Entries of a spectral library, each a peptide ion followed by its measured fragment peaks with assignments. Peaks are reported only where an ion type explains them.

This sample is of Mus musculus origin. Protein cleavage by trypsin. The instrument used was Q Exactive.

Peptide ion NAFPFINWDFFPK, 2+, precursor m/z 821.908
120.08   730 imm. F
129.10   40 y1-H2O
130.09   13 y1-NH3
147.11   27 y1
158.09   209 a2
186.09   340 b2
217.13   162 internal-FP-CO
226.15   36 y2-H2O
244.17   215 y2
245.13   204 internal-FP
301.13   26 internal-NW
315.14   101 b3-H2O
316.13   134 b3-NH3
333.16   575 b3
358.21   56 internal-PFI
391.23   54 y3
392.20   23 internal-FPF
416.16   38 internal-NWD
449.18   13 internal-WDF
472.25   68 internal-PFIN
505.28   13 internal-FPFI
529.24   14 internal-INWD
538.30   99 y4
563.22   27 internal-NWDF
647.32   12 y10-NH3 2+
653.33   64 y5
658.33   33 internal-PFINW
773.36   91 internal-PFINWD
839.41   80 y6
953.45   226 y7
1066.53   99 y8
1213.60   120 y9
1293.62   20 y10-NH3
1310.65   999 y10
1457.73   124 y11
Confidence in the match: almost certain, 99%